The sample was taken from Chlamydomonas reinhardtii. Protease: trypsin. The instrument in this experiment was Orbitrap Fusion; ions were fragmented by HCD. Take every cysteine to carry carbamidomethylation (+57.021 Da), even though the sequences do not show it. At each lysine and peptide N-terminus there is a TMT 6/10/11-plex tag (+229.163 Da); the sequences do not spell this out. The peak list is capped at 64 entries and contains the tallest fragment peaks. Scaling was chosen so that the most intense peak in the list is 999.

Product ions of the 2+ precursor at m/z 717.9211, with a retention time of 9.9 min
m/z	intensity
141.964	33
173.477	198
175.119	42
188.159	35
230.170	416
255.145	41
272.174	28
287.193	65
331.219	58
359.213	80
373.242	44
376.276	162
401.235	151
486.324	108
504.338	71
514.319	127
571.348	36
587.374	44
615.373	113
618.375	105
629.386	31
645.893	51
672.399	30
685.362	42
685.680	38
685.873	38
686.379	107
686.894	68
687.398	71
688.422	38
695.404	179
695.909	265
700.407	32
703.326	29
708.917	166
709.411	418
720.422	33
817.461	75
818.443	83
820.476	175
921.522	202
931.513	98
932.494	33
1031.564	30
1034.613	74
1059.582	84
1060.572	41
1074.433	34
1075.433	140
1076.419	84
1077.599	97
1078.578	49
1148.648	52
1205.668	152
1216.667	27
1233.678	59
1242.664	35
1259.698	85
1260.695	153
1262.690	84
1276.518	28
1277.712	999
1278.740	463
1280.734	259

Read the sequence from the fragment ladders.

Precursor at m/z 717.9211 and 2+, hence neutral mass 1433.828 Da.

With water plus a proton (19.018) as the starting point, the y ladder from the C-terminus reads:
y1 376.276: +357.258 = K(+229.16)
y2 504.338: +128.062 = Q
y3 618.375: +114.037 = N
y5 820.476: +202.101 = a mass that would fit T + T
y6 921.522: +101.046 = T
y7 1034.613: +113.091 = L/I
y8 1148.648: +114.035 = N
MH+ exceeds the last y ion by 286.19, corresponding to G with the terminal +229.16

b ladder (N-terminus first), start = proton (1.007):
b1 287.193: +286.186 = G with the terminal +229.16
b2 401.235: +114.042 = N
b3 514.319: +113.084 = L/I
b4 615.373: +101.054 = T
b6 817.461: +202.088 = maybe A + M, or T + T; order not shown
b7 931.513: +114.052 = N
b8 1059.582: +128.069 = Q
Beyond the last b ion, up to the whole peptide (MH+, less water): 357.24 = K(+229.16)

Sequence with mass gaps: GNLT[202.088]NQK. Each L may be isoleucine.

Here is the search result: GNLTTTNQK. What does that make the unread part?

Gap 202.088 -> TT (202.095)
Whole peptide: calculated 1433.824 Da, measured 1433.828.

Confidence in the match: 99%
Fragment matches:
376.276  y1
504.338  y2
618.375  y3
820.476  y5
921.522  y6
1034.613  y7
1148.648  y8
287.193  b1
401.235  b2
514.319  b3
615.373  b4
817.461  b6
931.513  b7
1059.582  b8
373.242  a2
486.324  a3
587.374  a4
1031.564  a8
708.917  parent-H2O^2
709.411  parent-NH3^2
230.170  cleaved tag